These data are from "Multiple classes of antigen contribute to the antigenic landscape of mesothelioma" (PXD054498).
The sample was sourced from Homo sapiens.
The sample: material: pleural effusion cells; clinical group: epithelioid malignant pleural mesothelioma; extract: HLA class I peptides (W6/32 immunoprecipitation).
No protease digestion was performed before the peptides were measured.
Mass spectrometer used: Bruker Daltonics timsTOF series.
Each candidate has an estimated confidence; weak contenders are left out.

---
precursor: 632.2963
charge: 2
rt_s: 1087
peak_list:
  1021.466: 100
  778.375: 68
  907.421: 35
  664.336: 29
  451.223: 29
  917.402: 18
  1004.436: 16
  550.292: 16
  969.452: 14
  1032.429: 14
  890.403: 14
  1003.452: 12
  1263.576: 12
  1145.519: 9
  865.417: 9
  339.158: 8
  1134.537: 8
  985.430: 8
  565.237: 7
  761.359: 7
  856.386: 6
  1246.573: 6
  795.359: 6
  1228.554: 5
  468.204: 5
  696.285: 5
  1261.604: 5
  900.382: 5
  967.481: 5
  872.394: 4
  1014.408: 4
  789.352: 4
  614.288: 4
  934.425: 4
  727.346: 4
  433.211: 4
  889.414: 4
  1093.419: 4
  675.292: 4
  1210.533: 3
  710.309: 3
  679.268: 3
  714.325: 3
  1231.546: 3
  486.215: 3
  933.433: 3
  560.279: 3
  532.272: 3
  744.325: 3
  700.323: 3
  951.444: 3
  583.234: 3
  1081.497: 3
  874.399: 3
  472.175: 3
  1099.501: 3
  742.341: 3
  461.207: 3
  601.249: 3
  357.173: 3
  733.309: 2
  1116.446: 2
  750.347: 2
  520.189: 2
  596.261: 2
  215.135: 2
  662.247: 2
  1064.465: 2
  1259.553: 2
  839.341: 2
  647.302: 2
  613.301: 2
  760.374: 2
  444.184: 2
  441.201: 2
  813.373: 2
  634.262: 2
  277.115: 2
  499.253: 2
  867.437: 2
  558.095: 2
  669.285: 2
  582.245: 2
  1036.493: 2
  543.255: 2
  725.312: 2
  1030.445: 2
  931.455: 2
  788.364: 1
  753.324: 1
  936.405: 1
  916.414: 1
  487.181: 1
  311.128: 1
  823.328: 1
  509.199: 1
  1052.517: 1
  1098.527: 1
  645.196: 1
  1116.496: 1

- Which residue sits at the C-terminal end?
  F = phenylalanine.

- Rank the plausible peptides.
  EINENNVREF
How sure: very high

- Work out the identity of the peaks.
  451.223 y3; 550.292 y4; 664.336 y5; 778.375 y6; 907.421 y7; 1021.466 y8; 1134.537 y9; 357.173 b3; 486.215 b4; 813.373 b7; 969.452 b8; 1098.527 b9; 277.115 y2-H2O; 433.211 y3-H2O; 532.272 y4-H2O; 647.302 y5-NH3; 760.374 y6-H2O; 761.359 y6-NH3; 889.414 y7-H2O; 890.403 y7-NH3; 1003.452 y8-H2O; 1004.436 y8-NH3; 1116.496 y9-H2O; 339.158 b3-H2O; 468.204 b4-H2O; 582.245 b5-H2O; 583.234 b5-NH3; 696.285 b6-H2O; 795.359 b7-H2O; 951.444 b8-H2O; 1081.497 b9-NH3; 215.135 a2; 1263.576 p; 472.175 internal NENN; 499.253 internal NVRE

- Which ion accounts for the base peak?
  Peak at m/z 1021.466, assigned y8: the last 8 residues (NENNVREF), charge 1+.